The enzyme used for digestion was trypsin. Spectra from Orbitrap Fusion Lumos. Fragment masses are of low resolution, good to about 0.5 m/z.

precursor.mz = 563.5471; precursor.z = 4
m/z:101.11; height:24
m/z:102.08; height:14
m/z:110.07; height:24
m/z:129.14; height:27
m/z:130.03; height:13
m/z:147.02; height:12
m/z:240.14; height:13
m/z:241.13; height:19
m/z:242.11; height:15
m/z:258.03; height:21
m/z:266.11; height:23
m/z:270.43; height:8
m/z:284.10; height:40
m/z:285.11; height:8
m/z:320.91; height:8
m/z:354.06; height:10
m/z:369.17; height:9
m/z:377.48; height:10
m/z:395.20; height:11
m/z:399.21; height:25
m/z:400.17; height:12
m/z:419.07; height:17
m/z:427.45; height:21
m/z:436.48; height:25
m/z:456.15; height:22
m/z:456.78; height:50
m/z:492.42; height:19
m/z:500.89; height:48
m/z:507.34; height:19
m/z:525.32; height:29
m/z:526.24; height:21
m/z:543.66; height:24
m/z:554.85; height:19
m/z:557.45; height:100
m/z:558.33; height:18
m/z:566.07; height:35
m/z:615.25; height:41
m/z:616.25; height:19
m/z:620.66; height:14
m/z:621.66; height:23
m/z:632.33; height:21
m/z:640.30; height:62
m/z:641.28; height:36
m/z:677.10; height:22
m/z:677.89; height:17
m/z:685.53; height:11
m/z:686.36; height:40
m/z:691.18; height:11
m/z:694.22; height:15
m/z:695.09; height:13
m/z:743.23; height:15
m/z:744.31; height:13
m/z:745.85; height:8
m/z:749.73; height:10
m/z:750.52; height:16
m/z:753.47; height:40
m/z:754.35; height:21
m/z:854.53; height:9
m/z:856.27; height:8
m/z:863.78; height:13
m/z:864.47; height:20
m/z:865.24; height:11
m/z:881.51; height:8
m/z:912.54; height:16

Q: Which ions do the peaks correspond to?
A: imm(H) 110.07, a1 or y1-H2O 129.14, y1 147.02, y2-H2O 266.11, y2 284.10, y5 2+ 320.91, y3-NH3 395.20, b3 399.21, b8 2+ 500.89, y4 525.32, b9 2+ 557.45, b5 615.25, b5 isotope 616.25, y5 640.30, y11 2+ 691.18, y6 753.47, y6 isotope 754.35, y7 881.51

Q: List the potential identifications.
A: {"RLESEKQELQEQLDLQHK": "almost certain, 99%"}